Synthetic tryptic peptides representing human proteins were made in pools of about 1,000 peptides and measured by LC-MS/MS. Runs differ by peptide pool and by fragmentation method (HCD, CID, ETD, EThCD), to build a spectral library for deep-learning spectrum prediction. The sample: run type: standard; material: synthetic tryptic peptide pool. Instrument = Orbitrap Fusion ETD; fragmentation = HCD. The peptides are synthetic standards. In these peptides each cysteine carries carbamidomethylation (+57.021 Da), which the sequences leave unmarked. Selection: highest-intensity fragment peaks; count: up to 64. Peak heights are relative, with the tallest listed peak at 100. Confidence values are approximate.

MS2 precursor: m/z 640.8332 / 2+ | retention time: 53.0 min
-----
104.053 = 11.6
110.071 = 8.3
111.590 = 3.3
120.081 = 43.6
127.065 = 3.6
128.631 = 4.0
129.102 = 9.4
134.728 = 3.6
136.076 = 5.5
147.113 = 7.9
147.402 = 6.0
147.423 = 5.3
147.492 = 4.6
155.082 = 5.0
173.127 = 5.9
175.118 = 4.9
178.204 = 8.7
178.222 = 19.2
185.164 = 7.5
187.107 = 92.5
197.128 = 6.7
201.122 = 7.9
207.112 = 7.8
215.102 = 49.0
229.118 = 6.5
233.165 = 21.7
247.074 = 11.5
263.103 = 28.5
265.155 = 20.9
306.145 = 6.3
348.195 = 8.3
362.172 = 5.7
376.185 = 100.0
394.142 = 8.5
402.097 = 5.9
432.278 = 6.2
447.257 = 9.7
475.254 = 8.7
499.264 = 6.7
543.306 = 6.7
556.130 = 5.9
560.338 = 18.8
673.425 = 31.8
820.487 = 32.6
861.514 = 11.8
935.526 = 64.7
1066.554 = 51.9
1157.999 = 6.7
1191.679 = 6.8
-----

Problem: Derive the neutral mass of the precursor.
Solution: M = (m/z − 1.00728) × 2 = 1279.652 Da.

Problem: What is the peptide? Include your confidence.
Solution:
1. DVMDFIQATIK (confident, 99%)

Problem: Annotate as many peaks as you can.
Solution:
mz,ion
147.113,y1
432.278,y4
560.338,y5
673.425,y6
820.487,y7
935.526,y8
1066.554,y9
215.102,b2
129.102,y1-H2O
543.306,y5-NH3
187.107,a2
247.074,int MD
263.103,int DF
376.185,int DFI
394.142,int MDF
104.053,imm. M
120.081,imm. F

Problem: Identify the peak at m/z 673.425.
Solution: mz=673.425; ion=y6; description=the last 6 residues (IQATIK), charge 1+

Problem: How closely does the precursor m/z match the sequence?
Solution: Taking 640.8314 as the calculated m/z, the error equals +2.8 ppm.